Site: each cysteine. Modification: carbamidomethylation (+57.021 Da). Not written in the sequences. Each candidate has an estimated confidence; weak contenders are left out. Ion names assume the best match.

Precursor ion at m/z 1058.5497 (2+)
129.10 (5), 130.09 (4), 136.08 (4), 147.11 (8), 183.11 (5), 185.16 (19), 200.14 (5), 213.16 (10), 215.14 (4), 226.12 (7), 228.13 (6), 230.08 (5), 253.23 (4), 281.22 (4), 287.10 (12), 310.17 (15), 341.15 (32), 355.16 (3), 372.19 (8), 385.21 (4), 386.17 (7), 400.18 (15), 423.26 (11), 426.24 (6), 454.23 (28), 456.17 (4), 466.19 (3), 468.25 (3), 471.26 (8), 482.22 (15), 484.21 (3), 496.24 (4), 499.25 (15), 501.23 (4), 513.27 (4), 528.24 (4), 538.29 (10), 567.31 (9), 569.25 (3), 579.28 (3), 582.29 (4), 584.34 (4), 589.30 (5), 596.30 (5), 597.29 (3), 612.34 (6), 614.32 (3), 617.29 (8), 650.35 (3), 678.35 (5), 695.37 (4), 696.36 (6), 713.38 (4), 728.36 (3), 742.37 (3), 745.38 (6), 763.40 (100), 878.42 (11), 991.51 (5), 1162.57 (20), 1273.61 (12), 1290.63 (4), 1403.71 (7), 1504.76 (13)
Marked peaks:
ion	m/z
y1-H2O	129.10
y1-NH3	130.09
imm. Y	136.08
y1	147.11
a2	185.16
int. NI-CO	200.14
b2	213.16
int. IT	215.14
int. PQ	226.12
int. NI	228.13
int. DN	230.08
int. GDN	287.10
y2	310.17
int. DPQ	341.15
b4	385.21
int. VGDN	386.17
int. GDNI	400.18
y3	423.26
int. LDPQ	454.23
int. DPQD	456.17
a5	471.26
b5-NH3	482.22
b5	499.25
y4	538.29
a6	584.34
b6	612.34
int. PQDLY	617.29
b7-H2O	695.37
b7-NH3	696.36
b7	713.38
y6-H2O	745.38
y6	763.40
y7	878.42
y8	991.51
y10	1162.57
y11-NH3	1273.61
y11	1290.63
y12	1403.71
y13	1504.76
Possible sequences:
#1 IVGDNITLQGNLDPQDLYK (0.99)
Mods: none
Calculated monoisotopic mass: 2115.0848 Da
Explained intensity: 82%
Cleavages seen: 14 of 18
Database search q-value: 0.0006
Precursor neutral mass: 2115.085 Da
Residues the ladder does not order: I1-V2, G3-D4, G10-N11, P14-Q15

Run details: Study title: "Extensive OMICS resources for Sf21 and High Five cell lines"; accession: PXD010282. Species in the dataset: Spodoptera frugiperda and Trichoplusia ni. The digest was prepared with trypsin. Fragment peaks have been charge-reduced to 1+ wherever their charge could be determined.